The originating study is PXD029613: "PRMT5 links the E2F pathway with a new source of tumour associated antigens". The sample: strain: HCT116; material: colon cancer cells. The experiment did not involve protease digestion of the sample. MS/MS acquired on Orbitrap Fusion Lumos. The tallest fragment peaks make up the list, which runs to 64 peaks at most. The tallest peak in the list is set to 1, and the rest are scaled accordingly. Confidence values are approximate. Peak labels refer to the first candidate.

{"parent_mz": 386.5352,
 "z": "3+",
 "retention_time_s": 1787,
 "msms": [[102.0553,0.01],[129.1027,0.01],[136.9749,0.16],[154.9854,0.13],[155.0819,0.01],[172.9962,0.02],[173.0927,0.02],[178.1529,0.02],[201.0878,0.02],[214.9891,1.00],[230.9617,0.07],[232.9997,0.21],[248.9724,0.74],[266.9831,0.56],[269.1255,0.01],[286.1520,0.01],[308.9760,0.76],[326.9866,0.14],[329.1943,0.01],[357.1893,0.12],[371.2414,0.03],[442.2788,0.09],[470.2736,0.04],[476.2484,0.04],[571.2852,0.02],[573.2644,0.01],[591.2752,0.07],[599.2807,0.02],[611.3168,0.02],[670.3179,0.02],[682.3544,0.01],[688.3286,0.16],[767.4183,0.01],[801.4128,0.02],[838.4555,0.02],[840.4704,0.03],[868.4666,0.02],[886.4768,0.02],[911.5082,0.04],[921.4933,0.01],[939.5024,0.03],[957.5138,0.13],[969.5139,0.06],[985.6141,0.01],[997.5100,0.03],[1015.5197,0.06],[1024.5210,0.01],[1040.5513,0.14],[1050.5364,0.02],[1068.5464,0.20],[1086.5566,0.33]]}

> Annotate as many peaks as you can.
476.2484  y4
591.2752  y5 +D
688.3286  y6 +P
801.4128  y7 +L
957.5138  y8 +R
1086.5566  y9 +E
201.0878  b2 +AE
357.1893  b3 +R
470.2736  b4 +L
682.3544  b6 +PD
838.4555  b7 +R
939.5024  b8 +T
1068.5464  b9 +E
573.2644  y5-H2O
670.3179  y6-H2O
921.4933  b8-H2O
1050.5364  b9-H2O
173.0927  a2
329.1943  a3
442.2788  a4
911.5082  a8
1040.5513  a9
599.2807  int. PDRTE
102.0553  immonium E

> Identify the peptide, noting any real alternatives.
AERLPDRTEA
How sure: confident

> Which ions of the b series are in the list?
b2, b3, b4, b6, b7, b8 and b9.

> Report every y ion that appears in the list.
y4, y5, y6, y7, y8 and y9.

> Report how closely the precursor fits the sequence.
The calculated m/z comes out at 386.5352, for an error of +0.1 ppm.